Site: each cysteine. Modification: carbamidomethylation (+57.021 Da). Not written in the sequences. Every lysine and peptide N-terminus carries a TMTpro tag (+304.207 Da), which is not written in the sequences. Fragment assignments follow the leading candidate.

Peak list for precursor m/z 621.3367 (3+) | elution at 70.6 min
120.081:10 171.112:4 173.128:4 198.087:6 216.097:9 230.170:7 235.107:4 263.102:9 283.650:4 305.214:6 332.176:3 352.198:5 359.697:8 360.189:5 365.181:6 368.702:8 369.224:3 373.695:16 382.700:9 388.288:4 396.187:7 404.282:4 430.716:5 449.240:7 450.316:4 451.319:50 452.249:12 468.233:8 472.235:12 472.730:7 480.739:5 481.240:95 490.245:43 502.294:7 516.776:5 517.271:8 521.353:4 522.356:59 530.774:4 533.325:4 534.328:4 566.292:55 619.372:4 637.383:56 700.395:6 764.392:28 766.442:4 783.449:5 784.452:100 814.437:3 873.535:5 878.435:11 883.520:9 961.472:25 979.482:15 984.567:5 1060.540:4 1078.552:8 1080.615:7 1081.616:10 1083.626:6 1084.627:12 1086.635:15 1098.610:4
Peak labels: 451.319 [y1 +K], 522.356 [y2 +A], 637.383 [y3 +D], 784.452 [y4 +F], 883.520 [y5 +V], 984.567 [y6 +T], 1098.610 [y7 +N], 452.249 [b1 +M(+15.99)], 566.292 [b2 +N], 764.392 [b4 +PT], 878.435 [b5 +N], 979.482 [b6 +T], 1078.552 [b7 +V], 619.372 [y3-H2O], 766.442 [y4-H2O], 502.294 [b2-CH4SO], 700.395 [b4-CH4SO], 814.437 [b5-CH4SO], 961.472 [b6-H2O], 1060.540 [b7-H2O], 198.087 [internal-TN-H2O], 216.097 [internal-TN], 235.107 [internal-FD-CO], 263.102 [internal-FD], 120.081 [F immonium], 305.214 [intact tag]
Putative IDs:
1) M(+15.99)NPTNTVFDAK [0.99]
Modified residues: oxidation on M1; Formula: C69[13C]14H134N16[15N]4O25S; Calculated mass: 1860.9901 Da; Intensity explained: 58%; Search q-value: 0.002; Source protein: Heat shock cognate 71 kDa protein (HSPA8, P11142); Position in protein: 61-71; Protein's organism: Homo sapiens; Observed mass: 1860.988 Da; Cleavage: one end was not made by the enzyme

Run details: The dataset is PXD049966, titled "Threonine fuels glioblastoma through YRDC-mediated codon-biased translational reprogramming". Organism of origin: Homo sapiens. The enzyme used for digestion was trypsin. Recorded with HCD fragmentation (instrument: Orbitrap Fusion Lumos).